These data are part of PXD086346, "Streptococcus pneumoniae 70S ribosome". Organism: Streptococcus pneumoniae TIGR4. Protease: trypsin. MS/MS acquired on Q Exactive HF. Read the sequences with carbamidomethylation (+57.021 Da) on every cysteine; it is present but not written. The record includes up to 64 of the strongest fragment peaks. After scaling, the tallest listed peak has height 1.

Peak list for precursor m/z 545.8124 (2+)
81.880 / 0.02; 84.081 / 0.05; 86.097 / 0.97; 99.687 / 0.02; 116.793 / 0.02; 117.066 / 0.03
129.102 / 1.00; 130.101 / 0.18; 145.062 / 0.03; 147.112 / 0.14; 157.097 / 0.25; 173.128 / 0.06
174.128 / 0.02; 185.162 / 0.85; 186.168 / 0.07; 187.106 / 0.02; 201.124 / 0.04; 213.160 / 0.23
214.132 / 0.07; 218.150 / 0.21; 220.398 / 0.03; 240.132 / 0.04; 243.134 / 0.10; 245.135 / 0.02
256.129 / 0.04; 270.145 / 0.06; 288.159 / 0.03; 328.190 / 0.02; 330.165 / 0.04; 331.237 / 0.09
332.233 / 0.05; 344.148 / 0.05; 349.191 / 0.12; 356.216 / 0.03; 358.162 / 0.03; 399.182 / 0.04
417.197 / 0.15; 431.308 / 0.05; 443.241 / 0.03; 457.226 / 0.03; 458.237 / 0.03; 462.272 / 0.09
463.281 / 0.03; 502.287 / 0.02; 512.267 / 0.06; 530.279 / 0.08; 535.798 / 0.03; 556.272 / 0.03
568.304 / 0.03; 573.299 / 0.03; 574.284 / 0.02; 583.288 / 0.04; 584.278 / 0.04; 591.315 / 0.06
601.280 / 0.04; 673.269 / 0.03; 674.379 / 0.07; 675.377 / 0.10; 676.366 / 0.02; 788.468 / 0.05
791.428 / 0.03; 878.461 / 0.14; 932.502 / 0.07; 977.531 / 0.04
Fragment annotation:
129.102 → y1-H2O+
86.097 → immonium L/I
185.162 → a2+
213.160 → b2+
218.150 → y2+
417.197 → internal SSIE
878.461 → y8+
147.112 → y1+
349.191 → y3+
243.134 → internal IE
462.272 → y4+
591.315 → y5+
84.081 → immonium K-NH3
201.124 → y2-NH3+
330.165 → internal SIE
977.531 → y9+
356.216 → internal IEL
791.428 → y7+
573.299 → y5-H2O+
187.106 → internal VS
574.284 → y5-NH3+
Ranking: {"IVSSIELMAK": 0.99}
Mods: none
Explained intensity: 67%
Cleavages seen: 8 of 9
Source protein: Ribonuclease R (rnr, A0A0H2UPW1)
Protein positions: 393-402
Neutral mass: 1089.610 Da